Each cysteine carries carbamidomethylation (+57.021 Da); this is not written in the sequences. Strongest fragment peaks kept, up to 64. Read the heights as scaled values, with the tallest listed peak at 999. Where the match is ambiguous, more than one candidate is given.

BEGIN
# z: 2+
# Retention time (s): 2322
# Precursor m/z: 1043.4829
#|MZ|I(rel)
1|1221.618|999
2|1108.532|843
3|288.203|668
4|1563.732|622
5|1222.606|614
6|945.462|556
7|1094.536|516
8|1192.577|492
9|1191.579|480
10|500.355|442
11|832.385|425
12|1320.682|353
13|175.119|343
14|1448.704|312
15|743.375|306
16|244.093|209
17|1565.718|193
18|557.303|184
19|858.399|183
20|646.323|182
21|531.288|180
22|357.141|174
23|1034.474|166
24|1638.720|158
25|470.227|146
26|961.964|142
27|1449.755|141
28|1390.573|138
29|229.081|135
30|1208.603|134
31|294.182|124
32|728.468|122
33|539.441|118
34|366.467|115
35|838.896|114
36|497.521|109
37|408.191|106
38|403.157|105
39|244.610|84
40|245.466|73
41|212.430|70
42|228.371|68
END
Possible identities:
#1 AEGSEYQ[Deamidated]VLYIADDNEIR | high
Backbone bonds with an ion: 9 of 17
Protein: Prolow-density lipoprotein receptor-related protein 1 (LRP1, Q07954)
Protein positions: 3862-3879
Species: Homo sapiens
Ions assigned: y1 (175.119) | internal-NE (244.093) | y2 (288.203) | y4 (531.288) | y5 (646.323) | y7 (832.385) | y8 (945.462) | parent-H2O^2+ (1034.474) | y9 (1108.532) | y10 (1221.618) | y11 (1320.682)

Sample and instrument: In terms of species, the sample is from Homo sapiens. Experimental condition: run type: fraction series; strain: Hep3B; material: cells; health: hepatocellular carcinoma; method: Q Exactive, data-dependent LC-MS/MS; fraction: fraction 20. Peptides were fragmented with HCD.